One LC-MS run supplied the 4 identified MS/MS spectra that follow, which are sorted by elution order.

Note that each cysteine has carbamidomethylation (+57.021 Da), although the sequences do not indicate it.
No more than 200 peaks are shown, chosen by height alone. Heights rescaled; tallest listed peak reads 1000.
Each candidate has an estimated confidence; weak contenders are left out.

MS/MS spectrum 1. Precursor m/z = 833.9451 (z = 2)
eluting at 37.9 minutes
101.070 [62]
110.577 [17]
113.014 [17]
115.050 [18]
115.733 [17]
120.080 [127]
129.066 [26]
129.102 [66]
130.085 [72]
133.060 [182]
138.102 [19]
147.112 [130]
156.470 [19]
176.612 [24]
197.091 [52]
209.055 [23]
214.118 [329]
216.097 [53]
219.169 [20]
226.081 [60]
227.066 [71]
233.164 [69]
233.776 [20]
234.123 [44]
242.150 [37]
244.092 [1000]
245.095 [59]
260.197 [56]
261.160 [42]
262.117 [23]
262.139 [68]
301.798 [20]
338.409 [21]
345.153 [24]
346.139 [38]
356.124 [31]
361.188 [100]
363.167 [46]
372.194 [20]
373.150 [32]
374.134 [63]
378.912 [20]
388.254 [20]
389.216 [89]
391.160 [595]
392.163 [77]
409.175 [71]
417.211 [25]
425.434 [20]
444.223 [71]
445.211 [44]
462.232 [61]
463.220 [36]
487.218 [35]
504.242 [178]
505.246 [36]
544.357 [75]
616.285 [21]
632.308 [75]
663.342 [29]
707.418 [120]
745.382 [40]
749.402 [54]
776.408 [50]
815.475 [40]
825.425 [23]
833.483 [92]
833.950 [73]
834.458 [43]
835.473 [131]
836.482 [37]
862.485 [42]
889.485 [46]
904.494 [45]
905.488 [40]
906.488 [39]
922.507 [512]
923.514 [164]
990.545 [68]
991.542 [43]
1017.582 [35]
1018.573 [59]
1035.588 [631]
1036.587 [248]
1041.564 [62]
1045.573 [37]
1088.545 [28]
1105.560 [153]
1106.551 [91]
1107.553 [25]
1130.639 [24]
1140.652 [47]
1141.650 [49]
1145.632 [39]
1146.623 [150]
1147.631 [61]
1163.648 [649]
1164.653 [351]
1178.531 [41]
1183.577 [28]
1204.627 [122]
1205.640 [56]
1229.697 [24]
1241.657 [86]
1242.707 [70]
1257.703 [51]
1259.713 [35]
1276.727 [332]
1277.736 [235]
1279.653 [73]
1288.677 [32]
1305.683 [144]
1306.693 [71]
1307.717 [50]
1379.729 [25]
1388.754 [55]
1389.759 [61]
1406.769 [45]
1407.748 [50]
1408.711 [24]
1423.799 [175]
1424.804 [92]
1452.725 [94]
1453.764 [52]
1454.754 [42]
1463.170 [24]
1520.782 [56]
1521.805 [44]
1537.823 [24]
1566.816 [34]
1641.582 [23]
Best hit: DQFLQLSQYRQLK (0.99)
Mass error: -4.9 ppm
Species: Homo sapiens
Order not shown by the fragments: D1-Q2, S7-Q8
Assigned peaks:
immonium Q: 101.070
immonium F: 120.080
y1-H2O: 129.102
y1-NH3: 130.085
y1: 147.112
a2: 216.097
b2-H2O: 226.081
b2-NH3: 227.066
int(FL-CO): 233.164
int(LQ): 242.150
b2: 244.092
b2+i: 245.095
y2: 260.197
int(FL): 261.160
a3: 363.167
b3-H2O: 373.150
b3-NH3: 374.134
y3: 388.254
int(QFL): 389.216
b3: 391.160
b3+i: 392.163
b4-NH3: 487.218
b4: 504.242
b4+i: 505.246
y4: 544.357
b5: 632.308
y5: 707.418
b6: 745.382
precursor-NH3^2: 825.425
precursor^2: 833.950
precursor^2+i: 834.458
y7-H2O: 904.494
y7: 922.507
y7+i: 923.514
y8-H2O: 1017.582
y8-NH3: 1018.573
y8: 1035.588
y8+i: 1036.587
y9-H2O: 1145.632
y9-NH3: 1146.623
y9-NH3+i: 1147.631
y9: 1163.648
y9+i: 1164.653
y10-NH3: 1259.713
y10: 1276.727
y10+i: 1277.736
b10: 1279.653
y11-NH3: 1406.769
y11: 1423.799
y11+i: 1424.804
b12: 1520.782

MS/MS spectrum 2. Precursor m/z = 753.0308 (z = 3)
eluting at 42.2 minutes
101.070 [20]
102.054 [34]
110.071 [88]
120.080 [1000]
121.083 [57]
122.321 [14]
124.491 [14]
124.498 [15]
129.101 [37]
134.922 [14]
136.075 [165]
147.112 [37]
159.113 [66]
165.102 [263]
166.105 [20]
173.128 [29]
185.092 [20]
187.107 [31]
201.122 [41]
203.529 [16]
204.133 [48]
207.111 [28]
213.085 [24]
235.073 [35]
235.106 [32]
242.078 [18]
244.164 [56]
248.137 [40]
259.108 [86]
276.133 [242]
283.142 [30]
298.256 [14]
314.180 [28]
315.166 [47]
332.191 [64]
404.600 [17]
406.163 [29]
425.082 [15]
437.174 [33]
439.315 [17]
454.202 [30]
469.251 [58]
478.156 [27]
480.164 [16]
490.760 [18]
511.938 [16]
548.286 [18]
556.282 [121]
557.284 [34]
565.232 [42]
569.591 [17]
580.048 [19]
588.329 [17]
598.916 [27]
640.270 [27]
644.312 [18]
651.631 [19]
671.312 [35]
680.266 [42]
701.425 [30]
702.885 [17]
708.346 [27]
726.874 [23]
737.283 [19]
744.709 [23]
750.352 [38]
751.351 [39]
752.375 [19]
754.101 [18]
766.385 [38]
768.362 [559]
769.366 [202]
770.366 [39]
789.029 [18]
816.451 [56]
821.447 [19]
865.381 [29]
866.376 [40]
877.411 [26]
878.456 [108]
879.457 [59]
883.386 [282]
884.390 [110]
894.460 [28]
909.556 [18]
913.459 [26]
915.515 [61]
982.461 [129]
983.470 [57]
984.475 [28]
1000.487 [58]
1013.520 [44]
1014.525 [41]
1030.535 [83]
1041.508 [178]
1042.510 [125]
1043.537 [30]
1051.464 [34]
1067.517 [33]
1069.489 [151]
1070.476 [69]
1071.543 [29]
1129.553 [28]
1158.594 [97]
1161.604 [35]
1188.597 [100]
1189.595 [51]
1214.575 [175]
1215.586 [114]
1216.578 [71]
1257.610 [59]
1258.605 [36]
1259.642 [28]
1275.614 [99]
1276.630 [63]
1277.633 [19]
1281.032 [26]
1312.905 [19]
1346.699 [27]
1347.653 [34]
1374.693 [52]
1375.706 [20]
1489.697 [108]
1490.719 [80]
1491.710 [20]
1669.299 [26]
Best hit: FQFERLGYFSVDPDSHQGK (0.99)
Mass error: +4.7 ppm
Species: Homo sapiens
Order not shown by the fragments: F1-Q2, F3-R5, L6-G7
Assigned peaks:
immonium Q: 101.070
immonium E: 102.054
immonium H: 110.071
immonium F: 120.080
immonium F+i: 121.083
y1-H2O: 129.101
immonium Y: 136.075
y1: 147.112
int(DP-CO): 185.092
y2-NH3: 187.107
y2: 204.133
int(FS-CO): 207.111
int(DP): 213.085
int(FS): 235.106
a2: 248.137
b2-NH3: 259.108
b2: 276.133
y3-H2O: 314.180
y3-NH3: 315.166
y3: 332.191
int(PDSH): 437.174
y4: 469.251
y5: 556.282
y5+i: 557.284
int(PDSHQ): 565.232
y6: 671.312
b5: 708.346
y7-H2O: 750.352
y7-NH3: 751.351
y7: 768.362
y7+i: 769.366
y7+2i: 770.366
y8-H2O: 865.381
y8-NH3: 866.376
b7: 878.456
b7+i: 879.457
y8: 883.386
y8+i: 884.390
y9: 982.461
y9+i: 983.470
y9+2i: 984.475
a8: 1013.520
a8+i: 1014.525
b8: 1041.508
b8+i: 1042.510
y10-H2O: 1051.464
y10: 1069.489
b9: 1188.597
b9+i: 1189.595
b10-H2O: 1257.610
b10-H2O+i: 1258.605
b10: 1275.614
b11: 1374.693
b11+i: 1375.706
b12: 1489.697

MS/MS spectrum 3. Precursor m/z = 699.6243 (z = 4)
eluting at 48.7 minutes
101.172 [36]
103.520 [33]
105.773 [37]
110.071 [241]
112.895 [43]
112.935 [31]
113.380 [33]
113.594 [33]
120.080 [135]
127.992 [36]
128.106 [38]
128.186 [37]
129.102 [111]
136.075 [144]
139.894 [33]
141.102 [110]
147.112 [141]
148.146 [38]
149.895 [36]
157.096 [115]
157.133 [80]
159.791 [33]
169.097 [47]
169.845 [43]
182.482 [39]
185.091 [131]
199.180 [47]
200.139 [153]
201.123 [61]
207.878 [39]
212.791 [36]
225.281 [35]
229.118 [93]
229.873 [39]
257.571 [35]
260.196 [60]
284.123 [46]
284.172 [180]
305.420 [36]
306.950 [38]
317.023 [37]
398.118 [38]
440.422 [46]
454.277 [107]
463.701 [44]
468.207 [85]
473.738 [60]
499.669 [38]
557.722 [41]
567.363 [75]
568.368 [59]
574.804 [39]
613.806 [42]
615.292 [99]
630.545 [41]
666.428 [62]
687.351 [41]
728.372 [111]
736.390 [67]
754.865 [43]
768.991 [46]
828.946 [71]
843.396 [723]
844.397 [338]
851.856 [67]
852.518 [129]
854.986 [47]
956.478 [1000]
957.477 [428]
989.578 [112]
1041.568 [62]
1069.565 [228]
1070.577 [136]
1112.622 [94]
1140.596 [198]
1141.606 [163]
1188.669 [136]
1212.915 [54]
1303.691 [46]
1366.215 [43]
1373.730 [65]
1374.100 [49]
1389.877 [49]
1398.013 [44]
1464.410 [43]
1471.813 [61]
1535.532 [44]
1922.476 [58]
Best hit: DQRNTLDLIAPSPADAQHWVLGLHK (0.99)
Mass error: +5.9 ppm
Species: Homo sapiens
Order not shown by the fragments: D1-T5, P11-S12, P13-A14, A16-Q17, G22-L23
Assigned peaks:
immonium H: 110.071
y1-H2O: 129.102
int(AP-CO): 141.102
y1: 147.112
int(PS-CO): 157.096
int(AP): 169.097
int(PS): 185.091
int(LD-CO): 201.123
int(LD): 229.118
int(PAD): 284.123
y2: 284.172
y4: 454.277
int(PSPAD): 468.207
y5: 567.363
b5: 615.292
y6: 666.428
b6: 728.372
y13^2: 736.390
b7: 843.396
b7+i: 844.397
y7: 852.518
b8: 956.478
b8+i: 957.477
y8: 989.578
a9: 1041.568
b9: 1069.565
b9+i: 1070.577
b10: 1140.596
b10+i: 1141.606
y10: 1188.669
y11: 1303.691

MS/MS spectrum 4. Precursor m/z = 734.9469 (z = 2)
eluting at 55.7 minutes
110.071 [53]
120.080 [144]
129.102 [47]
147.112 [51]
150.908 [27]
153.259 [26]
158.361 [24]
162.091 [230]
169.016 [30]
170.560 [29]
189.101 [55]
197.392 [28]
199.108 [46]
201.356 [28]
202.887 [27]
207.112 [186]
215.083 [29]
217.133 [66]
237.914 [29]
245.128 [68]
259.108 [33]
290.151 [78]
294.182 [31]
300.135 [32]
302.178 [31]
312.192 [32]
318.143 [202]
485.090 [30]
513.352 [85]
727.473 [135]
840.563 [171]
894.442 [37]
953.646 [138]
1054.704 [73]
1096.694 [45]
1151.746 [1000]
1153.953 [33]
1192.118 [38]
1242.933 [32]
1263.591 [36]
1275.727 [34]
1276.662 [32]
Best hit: [Acetyl]-FQPTLLTLPRIK (0.99)
Mass error: -1.4 ppm
Species: Homo sapiens
Order not shown by the fragments: F1-Q2, P3-T4, T7-L8, P9-I11
Assigned peaks:
immonium F: 120.080
y1-H2O: 129.102
y1: 147.112
a1: 162.091
int(PT): 199.108
a2: 290.151
int(PTL-H2O): 294.182
b2-H2O: 300.135
int(PTL): 312.192
b2: 318.143
y4: 513.352
y6: 727.473
y7: 840.563
y8: 953.646
y10: 1151.746

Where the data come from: Organism: Homo sapiens. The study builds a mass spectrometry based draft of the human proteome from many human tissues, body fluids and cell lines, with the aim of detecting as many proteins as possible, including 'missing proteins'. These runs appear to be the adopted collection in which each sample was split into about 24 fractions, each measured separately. The digestion used trypsin. The method of fragmentation was HCD.